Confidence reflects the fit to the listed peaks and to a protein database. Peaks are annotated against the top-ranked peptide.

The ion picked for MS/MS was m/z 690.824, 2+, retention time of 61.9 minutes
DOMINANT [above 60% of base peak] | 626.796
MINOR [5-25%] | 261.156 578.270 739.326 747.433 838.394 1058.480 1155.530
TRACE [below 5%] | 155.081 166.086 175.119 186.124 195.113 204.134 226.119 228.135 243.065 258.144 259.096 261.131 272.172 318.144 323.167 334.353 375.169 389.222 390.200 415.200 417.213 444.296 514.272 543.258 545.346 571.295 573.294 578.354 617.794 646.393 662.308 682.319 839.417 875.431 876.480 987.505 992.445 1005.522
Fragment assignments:
y2 +GK: 204.13
y3 +G: 261.16
y4 +E: 390.20
y7 +GYE: 739.33
y8 +V: 838.39
y10 +GY: 1058.48
y11 +P: 1155.53
y11^2: 578.27
y12^2 +P: 626.80
y13^2 +A: 662.31
b3 +GAP: 226.12
b6 +PGY: 543.26
y2-H2O: 186.12
y12-H2O^2: 617.79
int PG: 155.08
int PP: 195.11
int PGY: 318.14
int PPGY: 415.20
int PGYV: 417.21
Possible sequences: {"GAPPGYVGYEEGGK": "99%"}
Theoretical neutral mass: 1379.6357 Da; Matched intensity: 76%; Bond coverage: 9 of 13; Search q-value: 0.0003; Protein: Chaperone protein ClpB (clpB, O67588); Measured neutral mass: 1379.633 Da; Cleavage: one end was not made by the enzyme; Residues the ladder does not order: G5-Y6, G8-E10, G13-K14

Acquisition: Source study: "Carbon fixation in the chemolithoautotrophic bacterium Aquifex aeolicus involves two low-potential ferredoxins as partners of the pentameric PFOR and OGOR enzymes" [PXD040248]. Sampled organism(s): Aquifex aeolicus. Experimental condition: strain: VF5; material: cells; medium: SME mineral medium with thiosulfate under H2/CO2; time: late exponential phase; extract: total protein extract (5% SDS), S-Trap digestion. Digestion: trypsin. The measurements used Q Exactive as the mass spectrometer and HCD for fragmentation.